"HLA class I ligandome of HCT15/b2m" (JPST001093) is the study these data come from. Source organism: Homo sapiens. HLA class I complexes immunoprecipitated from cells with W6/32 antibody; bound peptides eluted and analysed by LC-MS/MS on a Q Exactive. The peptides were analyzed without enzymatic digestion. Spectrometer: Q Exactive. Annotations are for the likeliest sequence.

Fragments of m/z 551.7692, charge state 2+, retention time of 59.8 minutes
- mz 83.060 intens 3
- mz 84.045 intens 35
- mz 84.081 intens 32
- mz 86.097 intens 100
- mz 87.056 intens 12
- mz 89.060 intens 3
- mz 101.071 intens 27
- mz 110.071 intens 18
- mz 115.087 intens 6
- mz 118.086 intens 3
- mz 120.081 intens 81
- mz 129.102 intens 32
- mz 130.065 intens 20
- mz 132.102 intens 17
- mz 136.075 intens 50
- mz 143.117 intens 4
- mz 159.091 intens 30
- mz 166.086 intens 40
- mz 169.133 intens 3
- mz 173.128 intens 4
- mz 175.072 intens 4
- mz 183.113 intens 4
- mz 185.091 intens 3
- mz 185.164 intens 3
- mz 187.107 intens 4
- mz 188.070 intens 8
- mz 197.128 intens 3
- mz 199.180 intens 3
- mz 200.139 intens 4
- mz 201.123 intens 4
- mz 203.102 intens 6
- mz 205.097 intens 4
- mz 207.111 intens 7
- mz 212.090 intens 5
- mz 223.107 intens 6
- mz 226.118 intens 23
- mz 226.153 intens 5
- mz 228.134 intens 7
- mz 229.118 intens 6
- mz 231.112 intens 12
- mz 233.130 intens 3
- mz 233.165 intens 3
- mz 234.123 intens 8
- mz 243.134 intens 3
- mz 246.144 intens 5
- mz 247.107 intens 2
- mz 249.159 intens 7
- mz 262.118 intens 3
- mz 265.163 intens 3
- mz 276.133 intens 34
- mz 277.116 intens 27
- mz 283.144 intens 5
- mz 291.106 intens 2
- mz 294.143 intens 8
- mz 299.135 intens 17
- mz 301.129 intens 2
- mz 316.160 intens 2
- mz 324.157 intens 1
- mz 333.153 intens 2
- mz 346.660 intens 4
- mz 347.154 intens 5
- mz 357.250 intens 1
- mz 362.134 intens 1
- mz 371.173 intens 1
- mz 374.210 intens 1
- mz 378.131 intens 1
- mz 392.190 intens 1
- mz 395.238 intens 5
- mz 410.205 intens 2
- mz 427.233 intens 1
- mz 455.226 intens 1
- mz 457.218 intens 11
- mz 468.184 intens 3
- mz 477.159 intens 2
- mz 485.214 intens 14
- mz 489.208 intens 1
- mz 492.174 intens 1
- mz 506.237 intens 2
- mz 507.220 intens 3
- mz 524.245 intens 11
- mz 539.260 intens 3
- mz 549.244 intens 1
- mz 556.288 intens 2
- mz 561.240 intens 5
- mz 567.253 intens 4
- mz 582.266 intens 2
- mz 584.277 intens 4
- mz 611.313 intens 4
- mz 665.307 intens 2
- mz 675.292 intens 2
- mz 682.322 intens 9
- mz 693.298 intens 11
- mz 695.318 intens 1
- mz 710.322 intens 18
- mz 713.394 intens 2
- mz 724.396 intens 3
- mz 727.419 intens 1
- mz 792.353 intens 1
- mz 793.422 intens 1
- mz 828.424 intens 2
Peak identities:
166.086: y1
294.143: y2
226.118: b2
410.205: b4
524.245: b5
710.322: b6
276.133: y2-H2O
277.116: y2-NH3
392.190: b4-H2O
506.237: b5-H2O
507.220: b5-NH3
693.298: b6-NH3
299.135: PSN internal
485.214: PSNW internal
584.277: PSNWV internal
84.045: imm(Q-NH3)
87.056: imm(N)
101.071: imm(Q)
120.081: imm(F)
159.091: imm(W)
Proposed peptide: PQPSNWVQF
How sure: 0.99
Lower-ranked matches: nothing close
Mods: none
Elemental formula: C52H71N13O14
Theoretical neutral mass: 1101.5243 Da
Precursor mass error: -0.5 ppm
Backbone bonds with an ion: 6 of 8
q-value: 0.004
From protein: Adaptin ear-binding coat-associated protein 1 (NECAP1, Q8NC96)
Taxon: Homo sapiens